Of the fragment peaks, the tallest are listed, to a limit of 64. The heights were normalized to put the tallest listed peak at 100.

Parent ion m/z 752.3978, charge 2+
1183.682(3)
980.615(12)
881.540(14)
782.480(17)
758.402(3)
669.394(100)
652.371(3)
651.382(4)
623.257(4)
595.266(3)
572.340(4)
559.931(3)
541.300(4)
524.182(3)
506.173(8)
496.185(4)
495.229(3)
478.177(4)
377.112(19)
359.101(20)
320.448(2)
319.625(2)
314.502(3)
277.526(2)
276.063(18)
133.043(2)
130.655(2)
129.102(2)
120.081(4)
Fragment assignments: y5 572.340 | y6 +P 669.394 | y7 +L 782.480 | y8 +V 881.540 | y9 +V 980.615 | b2 +C(cam)D 276.063 | b3 +T 377.112 | b4 +F 524.182 | b5 +V 623.257 | y1-H2O 129.102 | y6-H2O 651.382 | y6-NH3 652.371 | b3-H2O 359.101 | b4-H2O 506.173 | a1 133.043 | a4 496.185 | F immonium 120.081
Possible identities: {"C(cam)DTFVVLPPLTNK": "secure, 99%"}
Precursor error: +0.5 ppm | Matched intensity: 88% | Bond coverage: 7 of 12 | Protein's organism: Trichoplusia ni | Neutral mass: 1502.781 Da | Stretches of unproven order: C1-D2, P9-K13

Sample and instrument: Organisms in this study: Spodoptera frugiperda and Trichoplusia ni. The sample: strain: High Five; material: cells; extract: tryptic peptides, high pH reversed-phase prefractionated; method: MaxQuant Andromeda peak list, HCD FTMS. The enzyme used for digestion was trypsin. Processing: isotope clusters collapsed and converted to charge 1; other peaks left as measured.